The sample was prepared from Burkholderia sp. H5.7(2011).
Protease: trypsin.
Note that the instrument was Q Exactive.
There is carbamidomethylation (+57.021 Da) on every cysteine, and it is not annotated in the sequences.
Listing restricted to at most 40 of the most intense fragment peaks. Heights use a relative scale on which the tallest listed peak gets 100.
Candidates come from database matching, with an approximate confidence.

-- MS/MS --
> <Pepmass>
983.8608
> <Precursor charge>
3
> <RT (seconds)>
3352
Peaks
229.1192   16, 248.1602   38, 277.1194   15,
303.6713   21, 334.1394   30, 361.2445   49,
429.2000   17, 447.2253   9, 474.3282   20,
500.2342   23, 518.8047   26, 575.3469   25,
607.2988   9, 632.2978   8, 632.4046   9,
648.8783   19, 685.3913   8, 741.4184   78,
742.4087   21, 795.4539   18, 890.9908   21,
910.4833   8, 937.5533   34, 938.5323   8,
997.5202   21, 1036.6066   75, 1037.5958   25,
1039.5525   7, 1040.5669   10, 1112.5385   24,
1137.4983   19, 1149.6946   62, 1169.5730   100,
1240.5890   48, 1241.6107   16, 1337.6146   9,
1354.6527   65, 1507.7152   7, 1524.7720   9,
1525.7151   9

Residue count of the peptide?
Number of residues: 28.

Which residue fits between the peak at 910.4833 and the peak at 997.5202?
Delta = 87.0369; match: serine (S) (residue mass 87.0320).

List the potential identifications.
DLEAAKIPVVLFEGINAGDSDYSAIITK
Est. probability: 0.99

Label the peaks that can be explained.
229.1192,b2+
248.1602,y2+
277.1194,internal FE
334.1394,internal FEG
361.2445,y3+
429.2000,b4+
447.2253,internal LFEG
474.3282,y4+
500.2342,b5+
518.8047,b10++
575.3469,b11++
632.4046,y6+
648.8783,b12++
685.3913,internal PVVLFE
741.4184,b7+
795.4539,y7+
890.9908,b17++
910.4833,y8+
937.5533,b9+
997.5202,y9+
1036.6066,b10+
1112.5385,y10+
1149.6946,b11+
1169.5730,y11+
1240.5890,y12+
1337.6146,y13-NH3+
1354.6527,y13+
1507.7152,y15-NH3+
1524.7720,y15+

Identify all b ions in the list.
b2, b4, b5, b7, b9, b10, b11, b12 and b17.

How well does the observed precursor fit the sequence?
Theory gives m/z 983.8534; the error is then +7.6 ppm.